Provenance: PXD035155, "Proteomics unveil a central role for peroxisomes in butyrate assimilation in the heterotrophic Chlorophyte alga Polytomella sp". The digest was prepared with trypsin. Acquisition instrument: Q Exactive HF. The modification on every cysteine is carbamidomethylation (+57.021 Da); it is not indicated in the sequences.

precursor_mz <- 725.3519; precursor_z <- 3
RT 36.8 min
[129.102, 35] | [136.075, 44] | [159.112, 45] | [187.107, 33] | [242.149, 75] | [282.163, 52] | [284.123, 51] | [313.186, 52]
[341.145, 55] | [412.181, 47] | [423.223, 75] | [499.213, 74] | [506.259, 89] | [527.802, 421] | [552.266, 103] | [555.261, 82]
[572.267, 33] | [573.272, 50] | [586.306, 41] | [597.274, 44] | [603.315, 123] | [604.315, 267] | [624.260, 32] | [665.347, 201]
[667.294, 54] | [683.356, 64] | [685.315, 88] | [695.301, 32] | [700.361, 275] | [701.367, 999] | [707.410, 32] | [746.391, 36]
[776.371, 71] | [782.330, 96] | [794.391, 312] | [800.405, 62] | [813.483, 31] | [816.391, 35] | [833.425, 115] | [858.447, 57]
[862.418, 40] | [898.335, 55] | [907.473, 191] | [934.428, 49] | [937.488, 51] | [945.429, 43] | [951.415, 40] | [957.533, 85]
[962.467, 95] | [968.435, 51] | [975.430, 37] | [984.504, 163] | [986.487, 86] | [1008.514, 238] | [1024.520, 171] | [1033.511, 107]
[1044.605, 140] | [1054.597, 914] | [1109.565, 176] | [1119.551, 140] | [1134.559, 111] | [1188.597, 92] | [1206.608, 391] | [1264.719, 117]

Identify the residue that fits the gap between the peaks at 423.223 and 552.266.
Measured gap 129.043 versus residue mass 129.043: a match to glutamate (E).

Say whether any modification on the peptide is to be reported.
No reportable modification.

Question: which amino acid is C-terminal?
Residue: lysine (K).

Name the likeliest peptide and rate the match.
SVSPENAPDAPTTIEIEFEK
Probability: 0.99

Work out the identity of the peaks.
129.102 (y1-H2O) | 159.112 (a2) | 187.107 (b2) | 284.123 (internal APD) | 341.145 (internal PEN) | 412.181 (internal PENA) | 423.223 (y3) | 552.266 (y4) | 624.260 (internal PENAPD) | 665.347 (y5) | 667.294 (b7-H2O) | 685.315 (b7) | 776.371 (y6-H2O) | 794.391 (y6) | 907.473 (y7) | 951.415 (b10-NH3) | 968.435 (b10) | 1008.514 (y8) | 1109.565 (y9) | 1188.597 (y10-H2O) | 1206.608 (y10)

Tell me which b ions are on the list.
b2, b7 and b10.

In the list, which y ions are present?
y3, y4, y5, y6, y7, y8, y9 and y10.

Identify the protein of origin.
argininosuccinate synthase (PPAR00522_LOCUS6991, A0A7S0YDN8, Polytomella parva), residues 249 to 268; number of other genes with the same peptide: 1.